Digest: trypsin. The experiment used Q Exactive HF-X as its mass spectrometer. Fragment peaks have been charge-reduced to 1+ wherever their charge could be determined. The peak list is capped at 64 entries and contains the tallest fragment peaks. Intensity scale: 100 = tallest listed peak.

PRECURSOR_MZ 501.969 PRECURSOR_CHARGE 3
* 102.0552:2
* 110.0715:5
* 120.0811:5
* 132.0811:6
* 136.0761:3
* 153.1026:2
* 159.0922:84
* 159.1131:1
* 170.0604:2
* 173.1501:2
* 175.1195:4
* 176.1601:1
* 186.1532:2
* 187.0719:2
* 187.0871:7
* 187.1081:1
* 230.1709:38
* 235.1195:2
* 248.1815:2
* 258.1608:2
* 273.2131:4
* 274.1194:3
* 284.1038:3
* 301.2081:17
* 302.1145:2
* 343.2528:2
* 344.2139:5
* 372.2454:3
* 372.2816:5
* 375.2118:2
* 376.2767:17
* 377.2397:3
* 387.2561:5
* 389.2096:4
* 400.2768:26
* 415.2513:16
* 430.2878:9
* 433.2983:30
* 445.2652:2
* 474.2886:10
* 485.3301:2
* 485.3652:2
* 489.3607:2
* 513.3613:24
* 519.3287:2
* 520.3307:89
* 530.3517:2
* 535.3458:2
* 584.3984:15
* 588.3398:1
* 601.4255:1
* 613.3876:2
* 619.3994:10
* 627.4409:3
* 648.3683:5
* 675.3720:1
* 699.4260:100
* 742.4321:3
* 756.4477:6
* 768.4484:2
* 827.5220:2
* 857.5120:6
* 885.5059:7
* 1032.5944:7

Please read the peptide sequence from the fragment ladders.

The precursor, m/z 501.969 with charge state 3+, has neutral mass 1502.885 Da.

y ladder from the C-terminus, baseline water + proton = 19.018:
y1 376.2767: +357.2589 = K(+229.16)
y2 433.2983: +57.0216 = G
y3 520.3307: +87.0324 = S
y4 619.3994: +99.0687 = V
MH+ exceeds the last y ion by 884.49, corresponding to a gap, left open

The b series is read from the N-terminus and starts from a proton (1.007):
b1 301.2081: +300.2008 = A with the terminal +229.16
b2 400.2768: +99.0687 = V
b3 513.3613: +113.0845 = L/I
b4 584.3984: +71.0371 = A
b5 699.4260: +115.0276 = D
b6 885.5059: +186.0799 = W

Match = [+229.1629]-AVLADWVSGK[+229.1629], mass (calc.) = 1502.886 Da. The steps do not tell L from I, so the letters chosen there are not shown by the ladders.

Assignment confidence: confident
Peak identities: 159.0922 (imm(W)), 159.1131 (VS-CO internal), 187.0719 (AD internal), 187.1081 (VS internal), 230.1709 (whole tag), 273.2131 (a(1)), 274.1194 (DW-CO internal), 301.2081 (b(1)), 302.1145 (DW internal), 372.2816 (a(2)), 376.2767 (y(1)), 400.2768 (b(2)), 433.2983 (y(2)), 485.3652 (a(3)), 513.3613 (b(3)), 520.3307 (y(3)), 584.3984 (b(4)), 619.3994 (y(4)), 699.4260 (b(5)), 857.5120 (a(6)), 885.5059 (b(6))